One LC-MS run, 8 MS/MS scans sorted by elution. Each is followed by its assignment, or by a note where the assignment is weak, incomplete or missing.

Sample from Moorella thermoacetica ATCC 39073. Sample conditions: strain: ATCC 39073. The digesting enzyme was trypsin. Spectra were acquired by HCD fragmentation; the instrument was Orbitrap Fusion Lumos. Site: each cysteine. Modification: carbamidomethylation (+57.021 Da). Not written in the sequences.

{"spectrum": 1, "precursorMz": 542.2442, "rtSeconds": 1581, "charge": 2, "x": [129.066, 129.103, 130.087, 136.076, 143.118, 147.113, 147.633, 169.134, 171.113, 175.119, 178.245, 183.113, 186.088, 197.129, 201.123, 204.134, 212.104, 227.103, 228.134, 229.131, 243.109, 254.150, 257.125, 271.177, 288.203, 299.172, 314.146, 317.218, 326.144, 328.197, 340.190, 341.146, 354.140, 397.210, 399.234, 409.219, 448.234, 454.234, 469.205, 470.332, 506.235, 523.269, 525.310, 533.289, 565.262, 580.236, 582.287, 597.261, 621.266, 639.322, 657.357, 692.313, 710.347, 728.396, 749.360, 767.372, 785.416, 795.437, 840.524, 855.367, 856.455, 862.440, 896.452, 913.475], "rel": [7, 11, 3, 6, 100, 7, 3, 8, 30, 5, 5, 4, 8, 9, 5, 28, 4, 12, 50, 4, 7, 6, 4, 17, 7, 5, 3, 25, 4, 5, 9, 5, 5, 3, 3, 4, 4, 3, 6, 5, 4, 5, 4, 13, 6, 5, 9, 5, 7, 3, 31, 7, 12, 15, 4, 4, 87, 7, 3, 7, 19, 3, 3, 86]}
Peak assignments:
175.119	y1
621.266	y5
692.313	y6
855.367	y7
469.205	y8-17^2
201.123	a2
136.076	immonium Y
Peptide: EVYAGEMER [0.55]
Probably mixed in: GLGAGANPEIGK, 2+, precursor 542.29. Ions: y1 147.113, b2 171.113, y2 204.134, b3 228.134, b4 299.172, y3 317.218, y6 657.357, y7 728.396, b9 767.372, y8 785.416, y9 856.455, y10 913.475

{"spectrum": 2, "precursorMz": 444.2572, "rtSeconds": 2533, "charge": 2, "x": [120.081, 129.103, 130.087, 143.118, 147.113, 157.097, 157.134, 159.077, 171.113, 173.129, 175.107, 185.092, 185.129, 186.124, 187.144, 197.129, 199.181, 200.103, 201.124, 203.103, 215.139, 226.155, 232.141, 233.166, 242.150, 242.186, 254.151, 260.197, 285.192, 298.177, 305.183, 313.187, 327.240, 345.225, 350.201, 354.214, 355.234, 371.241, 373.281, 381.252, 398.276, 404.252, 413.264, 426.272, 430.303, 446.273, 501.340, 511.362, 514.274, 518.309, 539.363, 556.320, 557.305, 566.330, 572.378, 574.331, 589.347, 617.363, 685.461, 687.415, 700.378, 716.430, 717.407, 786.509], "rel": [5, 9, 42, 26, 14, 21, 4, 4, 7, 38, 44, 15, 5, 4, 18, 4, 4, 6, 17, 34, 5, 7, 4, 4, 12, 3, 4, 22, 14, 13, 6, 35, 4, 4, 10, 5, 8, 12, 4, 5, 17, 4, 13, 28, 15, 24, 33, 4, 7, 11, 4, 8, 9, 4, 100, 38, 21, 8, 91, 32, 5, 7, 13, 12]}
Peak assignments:
371.241	y3
518.309	y4
589.347	y5
717.407	y6
171.113	b2
354.214	y3-17
700.378	y6-17
143.118	a2
120.081	immonium F
Peptide: GLQAFPVR [0.70]
Probably mixed in: TTIAAGLIK, 2+, precursor 444.28. Ions: y1 147.113, b2 203.103, y2 260.197, y3 373.281, y4 430.303, y5 501.340, y6 572.378, y7 685.461, y8 786.509

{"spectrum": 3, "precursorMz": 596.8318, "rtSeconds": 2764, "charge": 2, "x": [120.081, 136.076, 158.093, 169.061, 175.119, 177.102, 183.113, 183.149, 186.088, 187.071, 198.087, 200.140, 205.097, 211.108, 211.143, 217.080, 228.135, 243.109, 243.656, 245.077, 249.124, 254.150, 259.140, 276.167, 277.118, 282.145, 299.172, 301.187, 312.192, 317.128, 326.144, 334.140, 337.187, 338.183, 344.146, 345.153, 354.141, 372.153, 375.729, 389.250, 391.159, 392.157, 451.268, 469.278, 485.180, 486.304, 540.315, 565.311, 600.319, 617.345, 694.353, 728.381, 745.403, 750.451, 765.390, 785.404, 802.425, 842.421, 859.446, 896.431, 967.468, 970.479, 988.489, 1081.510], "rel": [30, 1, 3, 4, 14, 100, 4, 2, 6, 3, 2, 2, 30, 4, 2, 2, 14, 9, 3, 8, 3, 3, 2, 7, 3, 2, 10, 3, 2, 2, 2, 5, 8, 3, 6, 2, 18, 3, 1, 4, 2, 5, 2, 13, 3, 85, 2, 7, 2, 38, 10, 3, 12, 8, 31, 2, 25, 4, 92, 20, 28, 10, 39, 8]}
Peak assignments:
301.187	y3
469.278	y5
540.315	y6
750.451	y8
375.729	y8^2
245.077	b2
344.146	b3
217.080	a2
Peptide: DEVVPLAPAPGK [0.65]
Probably mixed in: GFEGGQMPLTR, 2+, precursor 596.79. Ions: y1 175.119, b2 205.097, y2 276.167, b3 334.140, y3 389.250, b4 391.159, y4 486.304, y5 617.345, y6 745.403, y7 802.425, y8 859.446, y9 988.489

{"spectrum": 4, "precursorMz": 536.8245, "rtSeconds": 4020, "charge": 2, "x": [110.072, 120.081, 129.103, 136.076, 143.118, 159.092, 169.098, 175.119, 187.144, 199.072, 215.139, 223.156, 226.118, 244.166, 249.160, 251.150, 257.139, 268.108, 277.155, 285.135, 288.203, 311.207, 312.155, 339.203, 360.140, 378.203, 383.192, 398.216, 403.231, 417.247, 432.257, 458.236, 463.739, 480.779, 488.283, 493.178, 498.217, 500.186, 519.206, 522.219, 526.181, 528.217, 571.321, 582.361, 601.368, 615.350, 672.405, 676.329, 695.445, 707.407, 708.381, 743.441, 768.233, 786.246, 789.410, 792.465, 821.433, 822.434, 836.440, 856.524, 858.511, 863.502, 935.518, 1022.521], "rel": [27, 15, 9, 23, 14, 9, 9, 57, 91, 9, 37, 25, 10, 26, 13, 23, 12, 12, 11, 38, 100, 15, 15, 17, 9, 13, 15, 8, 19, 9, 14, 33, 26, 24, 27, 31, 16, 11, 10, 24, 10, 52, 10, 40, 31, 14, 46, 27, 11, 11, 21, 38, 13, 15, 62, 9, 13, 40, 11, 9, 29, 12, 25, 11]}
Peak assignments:
244.166	y2
582.361	y6
695.445	y7
858.511	y8
215.139	b2
378.203	b3
129.103	y1-18
187.144	a2
136.076	immonium Y
Peptide: TLYLPAGIPK [0.65]

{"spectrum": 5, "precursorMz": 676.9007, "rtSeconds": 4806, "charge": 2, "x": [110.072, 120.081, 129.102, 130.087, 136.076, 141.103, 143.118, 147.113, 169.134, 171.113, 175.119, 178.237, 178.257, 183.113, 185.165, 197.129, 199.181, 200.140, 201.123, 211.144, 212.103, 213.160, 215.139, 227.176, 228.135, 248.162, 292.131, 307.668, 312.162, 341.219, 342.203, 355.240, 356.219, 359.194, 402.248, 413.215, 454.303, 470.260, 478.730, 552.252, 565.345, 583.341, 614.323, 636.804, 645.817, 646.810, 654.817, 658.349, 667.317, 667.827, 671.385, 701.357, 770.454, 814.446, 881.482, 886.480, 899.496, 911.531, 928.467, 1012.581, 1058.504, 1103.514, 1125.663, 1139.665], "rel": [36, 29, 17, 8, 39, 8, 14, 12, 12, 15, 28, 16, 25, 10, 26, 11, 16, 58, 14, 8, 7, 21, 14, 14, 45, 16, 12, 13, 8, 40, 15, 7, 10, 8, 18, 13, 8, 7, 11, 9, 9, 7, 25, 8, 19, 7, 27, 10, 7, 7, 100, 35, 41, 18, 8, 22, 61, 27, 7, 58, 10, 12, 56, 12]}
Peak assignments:
147.113	y1
341.219	y3
454.303	y4
171.113	b2
899.496	b9
1012.581	b10
129.102	y1-18
130.087	y1-17
881.482	b9-18
143.118	a2
Peptide: AVLAERTGTIPPK [0.35] / AVIAERTGTIPPK [0.35]
The I/L forms fit the peaks equally well.
Probably mixed in: FPQSHLTYELLSPDLNR, 3+, precursor 677.35. Ions: y1 175.119, y3 402.248, y5 614.323, y6 701.357, y7 814.446, b9 1103.514

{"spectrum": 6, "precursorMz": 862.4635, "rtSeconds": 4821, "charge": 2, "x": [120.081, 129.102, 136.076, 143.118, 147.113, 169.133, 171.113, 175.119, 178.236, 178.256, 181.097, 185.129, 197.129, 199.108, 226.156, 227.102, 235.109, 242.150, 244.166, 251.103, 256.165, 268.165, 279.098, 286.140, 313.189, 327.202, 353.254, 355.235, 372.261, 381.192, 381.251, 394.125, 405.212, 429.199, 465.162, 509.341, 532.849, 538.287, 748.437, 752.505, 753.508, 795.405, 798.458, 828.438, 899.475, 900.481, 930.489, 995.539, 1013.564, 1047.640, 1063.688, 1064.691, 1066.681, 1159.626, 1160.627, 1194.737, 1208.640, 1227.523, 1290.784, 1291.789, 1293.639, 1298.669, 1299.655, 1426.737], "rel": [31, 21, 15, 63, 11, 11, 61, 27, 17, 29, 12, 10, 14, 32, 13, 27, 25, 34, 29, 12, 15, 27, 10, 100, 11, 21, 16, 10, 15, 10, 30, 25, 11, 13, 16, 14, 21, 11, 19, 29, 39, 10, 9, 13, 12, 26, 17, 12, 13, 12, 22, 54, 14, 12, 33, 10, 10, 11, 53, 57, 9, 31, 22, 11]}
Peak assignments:
147.113	y1
930.489	y9
1298.669	y13
171.113	b2
242.150	b3
355.235	b4
129.102	y1-18
143.118	a2
Peptide: VAALAPDGVIEGIEGQGK [0.65]

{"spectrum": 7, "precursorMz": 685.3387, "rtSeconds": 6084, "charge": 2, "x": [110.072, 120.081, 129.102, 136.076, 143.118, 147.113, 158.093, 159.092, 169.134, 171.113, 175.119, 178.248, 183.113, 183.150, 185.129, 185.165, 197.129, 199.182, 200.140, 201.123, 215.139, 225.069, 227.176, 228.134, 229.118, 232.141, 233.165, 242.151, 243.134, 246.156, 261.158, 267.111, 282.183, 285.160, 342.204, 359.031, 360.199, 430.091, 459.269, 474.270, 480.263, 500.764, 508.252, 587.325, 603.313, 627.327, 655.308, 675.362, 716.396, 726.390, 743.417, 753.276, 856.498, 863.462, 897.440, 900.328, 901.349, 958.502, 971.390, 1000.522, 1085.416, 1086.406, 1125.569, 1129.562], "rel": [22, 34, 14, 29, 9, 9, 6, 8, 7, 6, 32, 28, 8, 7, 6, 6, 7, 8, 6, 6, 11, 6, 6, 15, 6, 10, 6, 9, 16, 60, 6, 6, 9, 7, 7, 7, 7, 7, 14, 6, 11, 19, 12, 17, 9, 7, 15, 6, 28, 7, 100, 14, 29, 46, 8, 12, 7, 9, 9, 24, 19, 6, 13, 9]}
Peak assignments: no assignments
Peptide: not identified

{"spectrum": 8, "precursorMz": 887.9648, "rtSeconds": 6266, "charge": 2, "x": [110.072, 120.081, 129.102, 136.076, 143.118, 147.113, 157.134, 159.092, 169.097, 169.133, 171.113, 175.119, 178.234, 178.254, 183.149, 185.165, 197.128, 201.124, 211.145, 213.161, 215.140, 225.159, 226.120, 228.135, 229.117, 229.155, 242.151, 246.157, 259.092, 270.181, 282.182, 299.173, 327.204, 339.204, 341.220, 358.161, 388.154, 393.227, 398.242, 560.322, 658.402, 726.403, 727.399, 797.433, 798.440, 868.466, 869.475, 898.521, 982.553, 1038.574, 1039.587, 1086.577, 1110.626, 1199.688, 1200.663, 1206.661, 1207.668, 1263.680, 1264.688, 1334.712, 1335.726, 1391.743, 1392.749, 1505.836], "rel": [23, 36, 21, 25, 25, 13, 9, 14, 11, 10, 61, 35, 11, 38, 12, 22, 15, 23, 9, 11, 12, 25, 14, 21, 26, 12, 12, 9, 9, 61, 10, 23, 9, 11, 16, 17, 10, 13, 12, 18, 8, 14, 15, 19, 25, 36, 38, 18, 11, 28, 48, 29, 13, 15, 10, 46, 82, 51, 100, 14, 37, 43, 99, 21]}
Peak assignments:
147.113	y1
560.322	y4
898.521	y8
1086.577	y10
229.117	b2
358.161	b3
129.102	y1-18
229.155	y2-17
201.124	a2
120.081	immonium F
159.092	immonium W
Peptide: VEEFAIGMGPALWQVK [0.75]